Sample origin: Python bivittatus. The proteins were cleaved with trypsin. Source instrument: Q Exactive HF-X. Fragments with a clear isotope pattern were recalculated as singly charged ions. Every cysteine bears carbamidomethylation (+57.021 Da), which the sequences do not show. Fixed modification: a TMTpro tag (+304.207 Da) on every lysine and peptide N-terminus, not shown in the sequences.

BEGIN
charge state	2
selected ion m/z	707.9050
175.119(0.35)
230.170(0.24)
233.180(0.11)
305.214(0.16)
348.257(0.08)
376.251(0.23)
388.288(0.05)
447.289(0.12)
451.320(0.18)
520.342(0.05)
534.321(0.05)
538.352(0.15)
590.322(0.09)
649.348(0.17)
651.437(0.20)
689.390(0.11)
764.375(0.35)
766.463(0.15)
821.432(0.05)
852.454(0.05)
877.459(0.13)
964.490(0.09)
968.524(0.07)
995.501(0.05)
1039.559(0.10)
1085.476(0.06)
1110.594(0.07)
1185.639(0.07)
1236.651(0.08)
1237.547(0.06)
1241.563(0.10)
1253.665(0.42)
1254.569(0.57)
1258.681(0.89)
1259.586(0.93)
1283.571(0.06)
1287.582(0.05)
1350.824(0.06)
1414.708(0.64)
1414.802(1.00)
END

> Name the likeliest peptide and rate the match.
AASDDLSK (confidence 0.99)

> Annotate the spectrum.
  305.214 intact tag
  348.257 a1
  376.251 b1
  447.289 b2
  451.320 y1
  520.342 y2-H2O
  534.321 b3
  538.352 y2
  649.348 b4
  651.437 y3
  764.375 b5
  766.463 y4
  877.459 b6
  964.490 b7
  968.524 y6
  1039.559 y7
  1414.802 parent

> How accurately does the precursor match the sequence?
That is an error of -0.4 ppm, since the calculated m/z is 707.9053.

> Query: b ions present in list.
b1, b2, b3, b4, b5, b6 and b7.